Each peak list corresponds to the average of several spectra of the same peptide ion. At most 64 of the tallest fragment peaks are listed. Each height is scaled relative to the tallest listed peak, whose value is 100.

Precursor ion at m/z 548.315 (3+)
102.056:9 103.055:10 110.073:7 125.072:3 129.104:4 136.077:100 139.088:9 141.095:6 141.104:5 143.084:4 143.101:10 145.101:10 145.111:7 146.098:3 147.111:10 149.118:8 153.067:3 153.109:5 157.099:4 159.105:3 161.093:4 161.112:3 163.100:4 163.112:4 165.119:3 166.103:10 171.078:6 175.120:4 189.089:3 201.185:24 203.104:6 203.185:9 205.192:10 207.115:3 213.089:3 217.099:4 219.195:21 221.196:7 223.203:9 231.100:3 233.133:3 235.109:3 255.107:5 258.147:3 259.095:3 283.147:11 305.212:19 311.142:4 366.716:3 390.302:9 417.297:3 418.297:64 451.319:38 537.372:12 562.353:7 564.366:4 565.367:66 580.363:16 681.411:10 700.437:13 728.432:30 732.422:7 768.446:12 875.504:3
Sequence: [+304.2054]-IFYFSTEK[+304.2054] - almost certain
Modified residues: an iTRAQ 8-plex tag on the N-terminus and an iTRAQ 8-plex tag on K8; Formula: C65[13C]14H119N15[15N]2O20; Monoisotopic mass: 1641.9228 Da; Explained intensity: 65%; Bond coverage: 7 of 7; Source protein: DNA gyrase subunit B (gyrB, P0AES6); Position in protein: 240-247; Order taken from the database: none
Explained peaks: Imm-E (102.056) | Imm-Y (136.077) | int. ST-CO (161.093) | int. ST-H2O (171.078) | int. ST (189.089) | int. TE-CO (203.104) | int. FS-CO (207.115) | int. TE-H2O (213.089) | int. FS-H2O (217.099) | int. TE (231.100) | int. FS (235.109) | int. FY-CO (283.147) | tag ion (305.212) | int. FY (311.142) | a1 (390.302) | b1 (418.297) | y1 (451.319) | a2 (537.372) | y2-H2O (562.353) | b2 (565.367) | y2 (580.363) | y3 (681.411) | a3 (700.437) | b3 (728.432) | y4 (768.446) | b4 (875.504)

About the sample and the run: Species sampled: Escherichia coli. Peptides were fragmented with HCD.